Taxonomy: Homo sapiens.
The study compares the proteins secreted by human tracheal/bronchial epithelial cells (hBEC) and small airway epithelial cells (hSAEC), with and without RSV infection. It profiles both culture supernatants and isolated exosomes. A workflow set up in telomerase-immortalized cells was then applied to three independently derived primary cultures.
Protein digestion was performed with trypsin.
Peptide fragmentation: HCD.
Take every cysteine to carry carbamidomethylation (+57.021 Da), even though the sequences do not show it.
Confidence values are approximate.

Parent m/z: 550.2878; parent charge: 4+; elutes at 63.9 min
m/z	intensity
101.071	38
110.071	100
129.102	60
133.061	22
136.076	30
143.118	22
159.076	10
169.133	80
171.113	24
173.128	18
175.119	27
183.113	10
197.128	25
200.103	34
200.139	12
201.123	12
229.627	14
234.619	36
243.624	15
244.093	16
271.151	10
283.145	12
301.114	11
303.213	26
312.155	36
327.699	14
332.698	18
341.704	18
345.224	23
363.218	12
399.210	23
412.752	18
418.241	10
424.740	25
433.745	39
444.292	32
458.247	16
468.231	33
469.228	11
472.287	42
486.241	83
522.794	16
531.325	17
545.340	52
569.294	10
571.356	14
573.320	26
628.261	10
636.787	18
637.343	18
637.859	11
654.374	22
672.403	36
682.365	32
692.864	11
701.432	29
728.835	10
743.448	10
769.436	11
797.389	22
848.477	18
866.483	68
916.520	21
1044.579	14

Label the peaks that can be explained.
101.071 -> immonium Q; 129.102 -> y1-H2O; 234.619 -> b4-H2O^2+; 243.624 -> b4^2+; 271.151 -> b2; 283.145 -> b5-H2O^2+; 301.114 -> int DQG; 303.213 -> y2; 312.155 -> int PVD; 399.210 -> b3; 418.241 -> y3; 458.247 -> a4; 468.231 -> b4-H2O; 486.241 -> b4; 522.794 -> y10^2+; 531.325 -> y4; 573.320 -> y11^2+; 637.343 -> y13^2+; 682.365 -> b6; 692.864 -> y14-NH3^2+; 701.432 -> y6; 797.389 -> b7; 916.520 -> y8; 1044.579 -> y10

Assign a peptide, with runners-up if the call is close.
RNQSPVDQGATGASQGLLDRK
Confidence: confident
Competing matches: nothing close

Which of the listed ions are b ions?
b2, b3, b4, b6 and b7.

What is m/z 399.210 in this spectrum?
The ion observed at m/z 399.210 is b3. It represents the first 3 residues (RNQ), charge 1+.

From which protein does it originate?
Syndecan-1 (SDC1, P18827), residues 230 to 250.